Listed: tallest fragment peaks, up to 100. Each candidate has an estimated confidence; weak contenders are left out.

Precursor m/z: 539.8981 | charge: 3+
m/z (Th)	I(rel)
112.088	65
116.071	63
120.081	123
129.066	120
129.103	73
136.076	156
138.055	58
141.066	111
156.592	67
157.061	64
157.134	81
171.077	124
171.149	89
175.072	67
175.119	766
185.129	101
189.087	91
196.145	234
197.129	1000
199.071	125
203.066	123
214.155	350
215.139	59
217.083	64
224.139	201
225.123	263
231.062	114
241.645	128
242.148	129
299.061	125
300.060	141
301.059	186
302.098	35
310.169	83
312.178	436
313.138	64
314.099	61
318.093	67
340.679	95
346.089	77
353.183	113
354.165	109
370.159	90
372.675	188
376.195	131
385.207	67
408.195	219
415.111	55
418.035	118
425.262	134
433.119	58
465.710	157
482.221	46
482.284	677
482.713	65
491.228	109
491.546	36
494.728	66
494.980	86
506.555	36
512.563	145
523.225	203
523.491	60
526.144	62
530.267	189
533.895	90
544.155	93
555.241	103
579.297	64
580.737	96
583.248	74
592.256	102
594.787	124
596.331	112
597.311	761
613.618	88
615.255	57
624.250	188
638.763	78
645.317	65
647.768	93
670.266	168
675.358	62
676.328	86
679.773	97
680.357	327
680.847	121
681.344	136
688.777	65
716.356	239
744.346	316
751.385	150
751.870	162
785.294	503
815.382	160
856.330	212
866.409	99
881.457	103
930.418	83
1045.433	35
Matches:
1. QLESDDDAM[Oxidation]DGLHR	0.99
Modifications: oxidation on M9 | Monoisotopic mass: 1616.6737 Da | Mass error: -0.7 ppm | Explained intensity: 57% | Bond coverage: 12 of 13 | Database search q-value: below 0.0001 | Observed mass: 1616.672 Da | Order not shown by the fragments: Q1-L2
Peak labels: 175.119 [y1+ +R]; 312.178 [y2+ +H]; 156.592 [y2++]; 425.262 [y3+ +L]; 482.284 [y4+ +G]; 241.645 [y4++]; 597.311 [y5+ +D]; 744.346 [y6+ +M[Oxidation]]; 372.675 [y6++]; 815.382 [y7+ +A]; 408.195 [y7++]; 930.418 [y8+ +D]; 465.710 [y8++]; 1045.433 [y9+ +D]; 523.225 [y9++]; 580.737 [y10++ +D]; 624.250 [y11++ +S]; 688.777 [y12++ +E]; 242.148 [b2+ +QL]; 579.297 [y5-H2O+]; 340.679 [y6-CH4SO++]; 751.385 [y7-CH4SO+]; 376.195 [y7-CH4SO++]; 866.409 [y8-CH4SO+]; 592.256 [y11-CH4SO++]; 679.773 [y12-H2O++]; 224.139 [b2-H2O+]; 225.123 [b2-NH3+]; 353.183 [b3-H2O+]; 354.165 [b3-NH3+]; 555.241 [b5-H2O+]; 670.266 [b6-H2O+]; 785.294 [b7-H2O+]; 856.330 [b8-H2O+]; 214.155 [a2+]; 533.895 [p-H2O+++]; 175.072 [internal-SD-CO]; 189.087 [internal-ES-CO]; 199.071 [internal-ES-H2O]; 203.066 [internal-SD]; 217.083 [internal-ES]; 231.062 [internal-DD]; 302.098 [internal-DDA]; 318.093 [internal-SDD]; 346.089 [internal-DDD]; 433.119 [internal-SDDD]; 112.088 [immonium R-NH3]

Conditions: The specimen is from Frankia alni ACN14a. Experimental condition: strain: ACN14a. For digestion, trypsin was used. Mass spectrometer: Q Exactive.